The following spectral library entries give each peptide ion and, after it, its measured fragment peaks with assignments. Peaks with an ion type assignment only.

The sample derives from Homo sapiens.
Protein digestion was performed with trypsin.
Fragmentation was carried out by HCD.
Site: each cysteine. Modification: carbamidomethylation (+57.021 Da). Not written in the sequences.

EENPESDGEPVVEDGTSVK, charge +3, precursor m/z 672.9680
-----
834.421 100 y8
515.774 93 y10²⁺
735.352 49 y7
1030.542 47 y10
169.134 35 int PV-CO
987.355 30 b9
615.226 28 int PESDGE
933.491 21 y9
197.128 18 int PV
606.310 17 y6
284.124 16 int GEP
102.055 15 a1
491.283 14 y5
858.313 13 b8
355.125 10 b3-H2O
969.344 10 b9-H2O
373.134 10 b3
581.221 9 b5-H2O
429.163 9 int PESD
227.103 9 int PE
241.082 8 b2-H2O
147.113 8 y1
326.170 8 int EPV
486.182 7 int PESDG
717.340 7 y7-H2O
259.093 6 b2
801.289 6 b7
314.136 6 int PES
129.102 6 y1-H2O
417.714 6 y8²⁺
187.071 6 int GE
822.884 5 y16²⁺
296.195 5 int PVV
599.228 5 b5
959.354 5 a9
840.307 5 b8-H2O
231.097 5 a2
668.256 4 b6-H2O
333.212 4 y3
-----
P(correct): 0.99